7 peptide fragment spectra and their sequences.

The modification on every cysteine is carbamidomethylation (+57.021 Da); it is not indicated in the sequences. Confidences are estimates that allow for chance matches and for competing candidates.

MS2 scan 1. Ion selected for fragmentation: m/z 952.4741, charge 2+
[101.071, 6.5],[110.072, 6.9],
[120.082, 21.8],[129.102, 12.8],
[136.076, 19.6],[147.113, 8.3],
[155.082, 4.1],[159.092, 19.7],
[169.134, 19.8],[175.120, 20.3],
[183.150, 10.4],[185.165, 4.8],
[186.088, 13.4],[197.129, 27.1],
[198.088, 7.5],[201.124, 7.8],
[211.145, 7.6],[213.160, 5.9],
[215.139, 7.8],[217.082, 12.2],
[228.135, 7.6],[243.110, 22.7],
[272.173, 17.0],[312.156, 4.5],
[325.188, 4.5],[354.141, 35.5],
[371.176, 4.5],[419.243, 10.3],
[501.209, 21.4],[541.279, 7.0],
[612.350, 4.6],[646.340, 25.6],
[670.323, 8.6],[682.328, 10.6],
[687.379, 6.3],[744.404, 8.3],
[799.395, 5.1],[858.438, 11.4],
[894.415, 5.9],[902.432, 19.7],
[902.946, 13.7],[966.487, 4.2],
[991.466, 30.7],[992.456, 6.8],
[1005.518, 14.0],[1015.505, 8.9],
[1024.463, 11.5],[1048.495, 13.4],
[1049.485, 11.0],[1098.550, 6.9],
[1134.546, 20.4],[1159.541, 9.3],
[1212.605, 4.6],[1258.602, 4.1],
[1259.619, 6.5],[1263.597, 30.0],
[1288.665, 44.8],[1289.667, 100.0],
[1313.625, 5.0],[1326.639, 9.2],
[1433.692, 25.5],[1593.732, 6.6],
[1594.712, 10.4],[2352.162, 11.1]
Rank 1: VPLCGLEEFNVPEFPR with an M+1 precursor 99%
Explained intensity: 32% | Residues the ladder does not order: G5-L6, P12-E13
Peak labels:
[101.071, 6.5] = unassigned,[110.072, 6.9] = unassigned,
[120.082, 21.8] = imm. F,[129.102, 12.8] = unassigned,
[136.076, 19.6] = unassigned,[147.113, 8.3] = unassigned,
[155.082, 4.1] = unassigned,[159.092, 19.7] = unassigned,
[169.134, 19.8] = a2,[175.120, 20.3] = y1,
[183.150, 10.4] = unassigned,[185.165, 4.8] = unassigned,
[186.088, 13.4] = unassigned,[197.129, 27.1] = b2,
[198.088, 7.5] = unassigned,[201.124, 7.8] = unassigned,
[211.145, 7.6] = unassigned,[213.160, 5.9] = unassigned,
[215.139, 7.8] = unassigned,[217.082, 12.2] = unassigned,
[228.135, 7.6] = unassigned,[243.110, 22.7] = unassigned,
[272.173, 17.0] = y2,[312.156, 4.5] = unassigned,
[325.188, 4.5] = unassigned,[354.141, 35.5] = unassigned,
[371.176, 4.5] = internal PLC,[419.243, 10.3] = y3,
[501.209, 21.4] = unassigned,[541.279, 7.0] = internal PLCGL,
[612.350, 4.6] = unassigned,[646.340, 25.6] = unassigned,
[670.323, 8.6] = internal PLCGLE,[682.328, 10.6] = unassigned,
[687.379, 6.3] = unassigned,[744.404, 8.3] = y6,
[799.395, 5.1] = unassigned,[858.438, 11.4] = y7,
[894.415, 5.9] = unassigned,[902.432, 19.7] = y15 2+,
[902.946, 13.7] = unassigned,[966.487, 4.2] = unassigned,
[991.466, 30.7] = unassigned,[992.456, 6.8] = unassigned,
[1005.518, 14.0] = y8,[1015.505, 8.9] = unassigned,
[1024.463, 11.5] = unassigned,[1048.495, 13.4] = unassigned,
[1049.485, 11.0] = unassigned,[1098.550, 6.9] = unassigned,
[1134.546, 20.4] = y9,[1159.541, 9.3] = b10,
[1212.605, 4.6] = unassigned,[1258.602, 4.1] = b11,
[1259.619, 6.5] = unassigned,[1263.597, 30.0] = y10,
[1288.665, 44.8] = unassigned,[1289.667, 100.0] = unassigned,
[1313.625, 5.0] = unassigned,[1326.639, 9.2] = unassigned,
[1433.692, 25.5] = y12,[1593.732, 6.6] = y13,
[1594.712, 10.4] = unassigned,[2352.162, 11.1] = unassigned

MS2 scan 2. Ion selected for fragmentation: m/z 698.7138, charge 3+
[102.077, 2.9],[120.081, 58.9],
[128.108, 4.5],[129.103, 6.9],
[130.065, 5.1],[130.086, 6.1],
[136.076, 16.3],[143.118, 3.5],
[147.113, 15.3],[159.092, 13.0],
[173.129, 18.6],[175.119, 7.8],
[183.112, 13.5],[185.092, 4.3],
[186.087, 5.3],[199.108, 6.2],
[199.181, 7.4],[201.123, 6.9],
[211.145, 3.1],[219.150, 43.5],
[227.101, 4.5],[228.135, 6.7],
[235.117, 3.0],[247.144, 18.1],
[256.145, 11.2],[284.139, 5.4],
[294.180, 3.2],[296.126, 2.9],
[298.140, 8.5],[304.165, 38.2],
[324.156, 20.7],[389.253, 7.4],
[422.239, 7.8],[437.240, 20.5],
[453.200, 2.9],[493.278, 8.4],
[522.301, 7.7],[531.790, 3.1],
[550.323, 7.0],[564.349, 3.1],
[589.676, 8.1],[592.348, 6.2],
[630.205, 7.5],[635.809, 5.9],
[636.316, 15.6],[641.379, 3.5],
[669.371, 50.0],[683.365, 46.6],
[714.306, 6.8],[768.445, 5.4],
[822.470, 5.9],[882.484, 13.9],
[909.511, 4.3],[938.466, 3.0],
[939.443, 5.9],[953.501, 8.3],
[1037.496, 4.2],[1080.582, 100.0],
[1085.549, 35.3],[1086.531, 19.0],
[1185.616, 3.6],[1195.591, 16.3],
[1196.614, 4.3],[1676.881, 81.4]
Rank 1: FVGLPPLNAVPEMSPHIFK with an M+1 precursor 90%
Explained intensity: 38% | Residues the ladder does not order: F1-V2, P5-A9, P11-S14, P15-I17
Peak labels:
[102.077, 2.9] = unassigned,[120.081, 58.9] = imm. F,
[128.108, 4.5] = unassigned,[129.103, 6.9] = y1-H2O,
[130.065, 5.1] = unassigned,[130.086, 6.1] = y1-NH3,
[136.076, 16.3] = unassigned,[143.118, 3.5] = unassigned,
[147.113, 15.3] = y1,[159.092, 13.0] = unassigned,
[173.129, 18.6] = unassigned,[175.119, 7.8] = unassigned,
[183.112, 13.5] = unassigned,[185.092, 4.3] = unassigned,
[186.087, 5.3] = unassigned,[199.108, 6.2] = unassigned,
[199.181, 7.4] = unassigned,[201.123, 6.9] = unassigned,
[211.145, 3.1] = unassigned,[219.150, 43.5] = a2,
[227.101, 4.5] = unassigned,[228.135, 6.7] = unassigned,
[235.117, 3.0] = unassigned,[247.144, 18.1] = b2,
[256.145, 11.2] = unassigned,[284.139, 5.4] = unassigned,
[294.180, 3.2] = y2,[296.126, 2.9] = unassigned,
[298.140, 8.5] = unassigned,[304.165, 38.2] = b3,
[324.156, 20.7] = unassigned,[389.253, 7.4] = y3-H2O,
[422.239, 7.8] = internal PPLN,[437.240, 20.5] = unassigned,
[453.200, 2.9] = unassigned,[493.278, 8.4] = internal PPLNA,
[522.301, 7.7] = unassigned,[531.790, 3.1] = unassigned,
[550.323, 7.0] = unassigned,[564.349, 3.1] = unassigned,
[589.676, 8.1] = unassigned,[592.348, 6.2] = internal PPLNAV,
[630.205, 7.5] = unassigned,[635.809, 5.9] = unassigned,
[636.316, 15.6] = unassigned,[641.379, 3.5] = y5,
[669.371, 50.0] = unassigned,[683.365, 46.6] = unassigned,
[714.306, 6.8] = unassigned,[768.445, 5.4] = unassigned,
[822.470, 5.9] = unassigned,[882.484, 13.9] = unassigned,
[909.511, 4.3] = b9,[938.466, 3.0] = unassigned,
[939.443, 5.9] = unassigned,[953.501, 8.3] = unassigned,
[1037.496, 4.2] = unassigned,[1080.582, 100.0] = unassigned,
[1085.549, 35.3] = y9,[1086.531, 19.0] = unassigned,
[1185.616, 3.6] = unassigned,[1195.591, 16.3] = unassigned,
[1196.614, 4.3] = unassigned,[1676.881, 81.4] = y15

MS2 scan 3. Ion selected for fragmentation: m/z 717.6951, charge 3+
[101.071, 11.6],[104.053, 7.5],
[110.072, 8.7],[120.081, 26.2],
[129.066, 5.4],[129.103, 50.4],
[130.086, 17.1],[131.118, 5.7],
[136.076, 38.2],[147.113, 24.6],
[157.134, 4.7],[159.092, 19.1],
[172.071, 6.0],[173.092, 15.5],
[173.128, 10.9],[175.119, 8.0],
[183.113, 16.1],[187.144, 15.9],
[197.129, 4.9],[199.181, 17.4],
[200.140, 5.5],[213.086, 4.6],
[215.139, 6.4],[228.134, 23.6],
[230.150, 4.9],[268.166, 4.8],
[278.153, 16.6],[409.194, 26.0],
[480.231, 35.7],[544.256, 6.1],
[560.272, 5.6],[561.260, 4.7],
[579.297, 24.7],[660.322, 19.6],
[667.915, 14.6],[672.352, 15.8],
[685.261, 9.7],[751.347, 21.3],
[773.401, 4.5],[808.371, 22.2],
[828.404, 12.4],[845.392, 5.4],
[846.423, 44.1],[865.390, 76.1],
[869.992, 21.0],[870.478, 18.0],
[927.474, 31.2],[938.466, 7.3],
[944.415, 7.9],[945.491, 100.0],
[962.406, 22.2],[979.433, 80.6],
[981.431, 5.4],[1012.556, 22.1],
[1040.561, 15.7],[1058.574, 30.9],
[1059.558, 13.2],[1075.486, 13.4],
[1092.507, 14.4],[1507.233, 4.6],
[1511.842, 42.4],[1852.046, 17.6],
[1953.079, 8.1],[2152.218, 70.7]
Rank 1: ATITKDDTVLLNGGGDVAMMK with an M+1 precursor 85%
Explained intensity: 61% | Residues the ladder does not order: A1-T2, I3-T8, G15-D16
Peak labels:
[101.071, 11.6] = unassigned,[104.053, 7.5] = imm. M,
[110.072, 8.7] = unassigned,[120.081, 26.2] = unassigned,
[129.066, 5.4] = unassigned,[129.103, 50.4] = y1-H2O,
[130.086, 17.1] = y1-NH3,[131.118, 5.7] = unassigned,
[136.076, 38.2] = unassigned,[147.113, 24.6] = y1,
[157.134, 4.7] = unassigned,[159.092, 19.1] = unassigned,
[172.071, 6.0] = internal NG,[173.092, 15.5] = b2,
[173.128, 10.9] = unassigned,[175.119, 8.0] = unassigned,
[183.113, 16.1] = unassigned,[187.144, 15.9] = internal TI-CO,
[197.129, 4.9] = internal TI-H2O,[199.181, 17.4] = unassigned,
[200.140, 5.5] = internal LN-CO,[213.086, 4.6] = unassigned,
[215.139, 6.4] = internal TI,[228.134, 23.6] = internal LN,
[230.150, 4.9] = internal TK,[268.166, 4.8] = b3-H2O,
[278.153, 16.6] = y2,[409.194, 26.0] = y3,
[480.231, 35.7] = y4,[544.256, 6.1] = unassigned,
[560.272, 5.6] = unassigned,[561.260, 4.7] = unassigned,
[579.297, 24.7] = y5,[660.322, 19.6] = unassigned,
[667.915, 14.6] = unassigned,[672.352, 15.8] = unassigned,
[685.261, 9.7] = unassigned,[751.347, 21.3] = y7,
[773.401, 4.5] = unassigned,[808.371, 22.2] = y8,
[828.404, 12.4] = b8-H2O,[845.392, 5.4] = unassigned,
[846.423, 44.1] = b8,[865.390, 76.1] = y9,
[869.992, 21.0] = unassigned,[870.478, 18.0] = unassigned,
[927.474, 31.2] = b9-H2O,[938.466, 7.3] = unassigned,
[944.415, 7.9] = unassigned,[945.491, 100.0] = b9,
[962.406, 22.2] = y10-NH3,[979.433, 80.6] = y10,
[981.431, 5.4] = unassigned,[1012.556, 22.1] = unassigned,
[1040.561, 15.7] = b10-H2O,[1058.574, 30.9] = b10,
[1059.558, 13.2] = unassigned,[1075.486, 13.4] = y11-NH3,
[1092.507, 14.4] = y11,[1507.233, 4.6] = unassigned,
[1511.842, 42.4] = unassigned,[1852.046, 17.6] = unassigned,
[1953.079, 8.1] = unassigned,[2152.218, 70.7] = unassigned

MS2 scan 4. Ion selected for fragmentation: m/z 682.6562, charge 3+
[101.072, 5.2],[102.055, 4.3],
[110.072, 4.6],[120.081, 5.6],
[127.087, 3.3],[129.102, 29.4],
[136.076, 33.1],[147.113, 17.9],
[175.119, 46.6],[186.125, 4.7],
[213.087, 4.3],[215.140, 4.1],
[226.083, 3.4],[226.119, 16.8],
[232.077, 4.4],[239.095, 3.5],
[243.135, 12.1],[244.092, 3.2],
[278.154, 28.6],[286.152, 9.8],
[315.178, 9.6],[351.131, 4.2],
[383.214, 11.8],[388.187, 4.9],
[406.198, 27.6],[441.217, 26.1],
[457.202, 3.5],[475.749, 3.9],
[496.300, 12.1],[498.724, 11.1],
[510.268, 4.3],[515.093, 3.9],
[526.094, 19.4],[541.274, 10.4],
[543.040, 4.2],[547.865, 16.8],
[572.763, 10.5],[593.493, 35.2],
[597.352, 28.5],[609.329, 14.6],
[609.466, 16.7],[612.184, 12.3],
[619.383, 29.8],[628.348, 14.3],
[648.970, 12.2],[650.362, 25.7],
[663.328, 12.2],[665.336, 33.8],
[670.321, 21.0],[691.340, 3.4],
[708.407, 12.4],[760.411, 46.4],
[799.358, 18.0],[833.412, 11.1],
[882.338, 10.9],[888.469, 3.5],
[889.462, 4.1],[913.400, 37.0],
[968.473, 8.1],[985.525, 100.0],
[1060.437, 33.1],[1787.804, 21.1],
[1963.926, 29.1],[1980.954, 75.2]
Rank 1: RGTPEEENM[Oxidation]PQYTIAHR with an M+1 precursor 99%
Explained intensity: 39% | Residues the ladder does not order: R1-T3, P4-E5, A15-H16
Peak labels:
[101.072, 5.2] = imm. Q,[102.055, 4.3] = imm. E,
[110.072, 4.6] = imm. H,[120.081, 5.6] = unassigned,
[127.087, 3.3] = unassigned,[129.102, 29.4] = unassigned,
[136.076, 33.1] = imm. Y,[147.113, 17.9] = unassigned,
[175.119, 46.6] = y1,[186.125, 4.7] = unassigned,
[213.087, 4.3] = unassigned,[215.140, 4.1] = unassigned,
[226.083, 3.4] = unassigned,[226.119, 16.8] = unassigned,
[232.077, 4.4] = unassigned,[239.095, 3.5] = unassigned,
[243.135, 12.1] = unassigned,[244.092, 3.2] = unassigned,
[278.154, 28.6] = unassigned,[286.152, 9.8] = unassigned,
[315.178, 9.6] = b3,[351.131, 4.2] = unassigned,
[383.214, 11.8] = y3,[388.187, 4.9] = unassigned,
[406.198, 27.6] = unassigned,[441.217, 26.1] = unassigned,
[457.202, 3.5] = b8 2+,[475.749, 3.9] = unassigned,
[496.300, 12.1] = y4,[498.724, 11.1] = unassigned,
[510.268, 4.3] = unassigned,[515.093, 3.9] = unassigned,
[526.094, 19.4] = unassigned,[541.274, 10.4] = b5,
[543.040, 4.2] = unassigned,[547.865, 16.8] = unassigned,
[572.763, 10.5] = unassigned,[593.493, 35.2] = unassigned,
[597.352, 28.5] = y5,[609.329, 14.6] = unassigned,
[609.466, 16.7] = unassigned,[612.184, 12.3] = unassigned,
[619.383, 29.8] = unassigned,[628.348, 14.3] = unassigned,
[648.970, 12.2] = unassigned,[650.362, 25.7] = unassigned,
[663.328, 12.2] = unassigned,[665.336, 33.8] = unassigned,
[670.321, 21.0] = b6,[691.340, 3.4] = unassigned,
[708.407, 12.4] = unassigned,[760.411, 46.4] = y6,
[799.358, 18.0] = b7,[833.412, 11.1] = unassigned,
[882.338, 10.9] = unassigned,[888.469, 3.5] = y7,
[889.462, 4.1] = unassigned,[913.400, 37.0] = b8,
[968.473, 8.1] = unassigned,[985.525, 100.0] = y8,
[1060.437, 33.1] = b9,[1787.804, 21.1] = unassigned,
[1963.926, 29.1] = unassigned,[1980.954, 75.2] = unassigned

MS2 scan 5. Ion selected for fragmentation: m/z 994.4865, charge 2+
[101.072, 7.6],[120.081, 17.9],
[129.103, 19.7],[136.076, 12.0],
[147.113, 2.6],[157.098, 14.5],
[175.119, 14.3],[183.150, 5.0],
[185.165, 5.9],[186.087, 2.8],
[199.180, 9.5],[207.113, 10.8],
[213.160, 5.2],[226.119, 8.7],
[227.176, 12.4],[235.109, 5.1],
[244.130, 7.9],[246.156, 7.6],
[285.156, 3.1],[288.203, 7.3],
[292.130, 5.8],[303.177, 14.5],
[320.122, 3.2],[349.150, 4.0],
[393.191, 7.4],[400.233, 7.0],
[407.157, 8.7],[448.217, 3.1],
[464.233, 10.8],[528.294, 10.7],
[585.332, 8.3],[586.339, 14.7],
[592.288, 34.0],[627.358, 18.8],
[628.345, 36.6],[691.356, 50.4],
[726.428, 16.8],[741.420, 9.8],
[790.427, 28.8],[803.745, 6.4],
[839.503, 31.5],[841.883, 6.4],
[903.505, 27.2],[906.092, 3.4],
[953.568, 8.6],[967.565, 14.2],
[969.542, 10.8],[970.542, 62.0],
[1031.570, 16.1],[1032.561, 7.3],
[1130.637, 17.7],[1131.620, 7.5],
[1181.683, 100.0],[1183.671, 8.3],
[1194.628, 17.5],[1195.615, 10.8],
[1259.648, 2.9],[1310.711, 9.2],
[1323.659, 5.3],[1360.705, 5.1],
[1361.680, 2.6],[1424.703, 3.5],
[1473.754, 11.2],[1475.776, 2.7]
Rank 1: GVSFGDTEYQLVVQAM[Oxidation]AR with an M+1 precursor 99%
Explained intensity: 48% | Residues the ladder does not order: G1-V2, F4-G5
Peak labels:
[101.072, 7.6] = imm. Q,[120.081, 17.9] = imm. F,
[129.103, 19.7] = a2,[136.076, 12.0] = imm. Y,
[147.113, 2.6] = unassigned,[157.098, 14.5] = b2,
[175.119, 14.3] = y1,[183.150, 5.0] = unassigned,
[185.165, 5.9] = unassigned,[186.087, 2.8] = unassigned,
[199.180, 9.5] = unassigned,[207.113, 10.8] = unassigned,
[213.160, 5.2] = unassigned,[226.119, 8.7] = b3-H2O,
[227.176, 12.4] = unassigned,[235.109, 5.1] = unassigned,
[244.130, 7.9] = b3,[246.156, 7.6] = y2,
[285.156, 3.1] = unassigned,[288.203, 7.3] = unassigned,
[292.130, 5.8] = internal SFG,[303.177, 14.5] = unassigned,
[320.122, 3.2] = internal FGD,[349.150, 4.0] = unassigned,
[393.191, 7.4] = y3,[400.233, 7.0] = y4-CH4SO,
[407.157, 8.7] = internal SFGD,[448.217, 3.1] = b5,
[464.233, 10.8] = y4,[528.294, 10.7] = y5-CH4SO,
[585.332, 8.3] = unassigned,[586.339, 14.7] = unassigned,
[592.288, 34.0] = y5,[627.358, 18.8] = y6-CH4SO,
[628.345, 36.6] = unassigned,[691.356, 50.4] = y6,
[726.428, 16.8] = y7-CH4SO,[741.420, 9.8] = unassigned,
[790.427, 28.8] = y7,[803.745, 6.4] = unassigned,
[839.503, 31.5] = unassigned,[841.883, 6.4] = unassigned,
[903.505, 27.2] = y8,[906.092, 3.4] = unassigned,
[953.568, 8.6] = unassigned,[967.565, 14.2] = y9-CH4SO,
[969.542, 10.8] = unassigned,[970.542, 62.0] = unassigned,
[1031.570, 16.1] = y9,[1032.561, 7.3] = unassigned,
[1130.637, 17.7] = y10-CH4SO,[1131.620, 7.5] = unassigned,
[1181.683, 100.0] = unassigned,[1183.671, 8.3] = unassigned,
[1194.628, 17.5] = y10,[1195.615, 10.8] = unassigned,
[1259.648, 2.9] = unassigned,[1310.711, 9.2] = unassigned,
[1323.659, 5.3] = y11,[1360.705, 5.1] = unassigned,
[1361.680, 2.6] = unassigned,[1424.703, 3.5] = y12,
[1473.754, 11.2] = unassigned,[1475.776, 2.7] = unassigned

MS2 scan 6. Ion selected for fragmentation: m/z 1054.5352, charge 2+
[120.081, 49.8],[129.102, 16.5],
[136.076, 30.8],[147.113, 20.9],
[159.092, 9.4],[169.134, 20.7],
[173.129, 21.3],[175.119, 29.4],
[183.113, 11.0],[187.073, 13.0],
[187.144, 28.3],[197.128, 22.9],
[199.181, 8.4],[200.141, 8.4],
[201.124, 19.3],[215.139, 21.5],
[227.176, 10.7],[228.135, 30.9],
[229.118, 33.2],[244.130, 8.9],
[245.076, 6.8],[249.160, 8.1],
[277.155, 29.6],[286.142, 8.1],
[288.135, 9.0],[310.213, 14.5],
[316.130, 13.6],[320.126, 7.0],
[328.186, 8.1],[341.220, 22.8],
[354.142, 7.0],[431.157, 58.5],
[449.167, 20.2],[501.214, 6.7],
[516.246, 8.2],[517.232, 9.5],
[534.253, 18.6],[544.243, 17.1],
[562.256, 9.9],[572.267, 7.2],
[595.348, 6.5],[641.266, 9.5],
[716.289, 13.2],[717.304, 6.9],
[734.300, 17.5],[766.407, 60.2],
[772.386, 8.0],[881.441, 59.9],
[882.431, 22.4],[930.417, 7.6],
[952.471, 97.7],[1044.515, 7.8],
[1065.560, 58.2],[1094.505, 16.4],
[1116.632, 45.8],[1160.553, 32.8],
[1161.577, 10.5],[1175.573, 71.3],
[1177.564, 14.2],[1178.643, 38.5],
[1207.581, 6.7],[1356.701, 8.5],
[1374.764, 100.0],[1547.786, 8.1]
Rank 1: EGFDLGDPVLLAN[Deamidated]GNSFTIK 99%
Explained intensity: 62% | Residues the ladder does not order: E1-G2, F3-D4, G6-D7, P8-V9, G14-N15, S16-I19
Peak labels:
[120.081, 49.8] = imm. F,[129.102, 16.5] = y1-H2O,
[136.076, 30.8] = unassigned,[147.113, 20.9] = y1,
[159.092, 9.4] = unassigned,[169.134, 20.7] = internal PV-CO,
[173.129, 21.3] = unassigned,[175.119, 29.4] = unassigned,
[183.113, 11.0] = unassigned,[187.073, 13.0] = b2,
[187.144, 28.3] = internal TI-CO,[197.128, 22.9] = internal PV,
[199.181, 8.4] = internal LL-CO,[200.141, 8.4] = unassigned,
[201.124, 19.3] = internal DL-CO,[215.139, 21.5] = internal TI,
[227.176, 10.7] = internal LL,[228.135, 30.9] = unassigned,
[229.118, 33.2] = internal DL,[244.130, 8.9] = unassigned,
[245.076, 6.8] = unassigned,[249.160, 8.1] = unassigned,
[277.155, 29.6] = unassigned,[286.142, 8.1] = internal DLG,
[288.135, 9.0] = unassigned,[310.213, 14.5] = internal PVL,
[316.130, 13.6] = b3-H2O,[320.126, 7.0] = internal GFD,
[328.186, 8.1] = unassigned,[341.220, 22.8] = unassigned,
[354.142, 7.0] = unassigned,[431.157, 58.5] = b4-H2O,
[449.167, 20.2] = b4,[501.214, 6.7] = unassigned,
[516.246, 8.2] = unassigned,[517.232, 9.5] = unassigned,
[534.253, 18.6] = a5,[544.243, 17.1] = b5-H2O,
[562.256, 9.9] = b5,[572.267, 7.2] = unassigned,
[595.348, 6.5] = y5,[641.266, 9.5] = unassigned,
[716.289, 13.2] = b7-H2O,[717.304, 6.9] = unassigned,
[734.300, 17.5] = b7,[766.407, 60.2] = y7,
[772.386, 8.0] = unassigned,[881.441, 59.9] = y8,
[882.431, 22.4] = unassigned,[930.417, 7.6] = b9,
[952.471, 97.7] = y9,[1044.515, 7.8] = unassigned,
[1065.560, 58.2] = y10,[1094.505, 16.4] = unassigned,
[1116.632, 45.8] = unassigned,[1160.553, 32.8] = unassigned,
[1161.577, 10.5] = unassigned,[1175.573, 71.3] = unassigned,
[1177.564, 14.2] = unassigned,[1178.643, 38.5] = y11,
[1207.581, 6.7] = unassigned,[1356.701, 8.5] = unassigned,
[1374.764, 100.0] = y13,[1547.786, 8.1] = unassigned

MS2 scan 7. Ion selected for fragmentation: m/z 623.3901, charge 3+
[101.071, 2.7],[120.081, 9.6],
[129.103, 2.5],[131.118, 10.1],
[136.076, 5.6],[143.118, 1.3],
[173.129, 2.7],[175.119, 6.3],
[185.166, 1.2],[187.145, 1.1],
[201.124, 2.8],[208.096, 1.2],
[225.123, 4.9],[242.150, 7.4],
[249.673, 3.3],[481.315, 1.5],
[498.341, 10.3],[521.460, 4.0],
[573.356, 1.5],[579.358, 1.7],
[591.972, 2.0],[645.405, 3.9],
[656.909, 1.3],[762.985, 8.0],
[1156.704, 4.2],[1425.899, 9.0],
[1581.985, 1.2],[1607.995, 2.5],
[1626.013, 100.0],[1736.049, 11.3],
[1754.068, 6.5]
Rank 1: LQTVLRPLTSLFPLLR with an M+1 precursor 99%
Explained intensity: 86% | Residues the ladder does not order: P7-L11, P13-L15
Peak labels:
[101.071, 2.7] = imm. Q,[120.081, 9.6] = imm. F,
[129.103, 2.5] = unassigned,[131.118, 10.1] = unassigned,
[136.076, 5.6] = unassigned,[143.118, 1.3] = unassigned,
[173.129, 2.7] = internal TV-CO,[175.119, 6.3] = y1,
[185.166, 1.2] = unassigned,[187.145, 1.1] = unassigned,
[201.124, 2.8] = internal TV,[208.096, 1.2] = unassigned,
[225.123, 4.9] = b2-NH3,[242.150, 7.4] = b2,
[249.673, 3.3] = y4 2+,[481.315, 1.5] = y4-NH3,
[498.341, 10.3] = y4,[521.460, 4.0] = unassigned,
[573.356, 1.5] = unassigned,[579.358, 1.7] = unassigned,
[591.972, 2.0] = unassigned,[645.405, 3.9] = y5,
[656.909, 1.3] = y11 2+,[762.985, 8.0] = y13 2+,
[1156.704, 4.2] = y10,[1425.899, 9.0] = y12,
[1581.985, 1.2] = unassigned,[1607.995, 2.5] = y14-H2O,
[1626.013, 100.0] = y14,[1736.049, 11.3] = y15-H2O,
[1754.068, 6.5] = y15

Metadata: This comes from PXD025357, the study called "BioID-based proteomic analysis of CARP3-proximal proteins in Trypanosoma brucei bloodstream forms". The sample was sourced from Trypanosoma brucei. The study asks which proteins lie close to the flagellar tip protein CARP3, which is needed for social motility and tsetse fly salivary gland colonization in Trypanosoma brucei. BioID streptavidin enrichment; short SDS-PAGE single band, reduction, alkylation, in-gel trypsin digest; nanoLC C18 108 min gradient on Q Exactive, positive mode, top-12 data-dependent HCD. Digested with trypsin. Mass spectrometer used: Q Exactive. Fragment m/z values are singly charged equivalents where a charge could be assigned, and as recorded otherwise.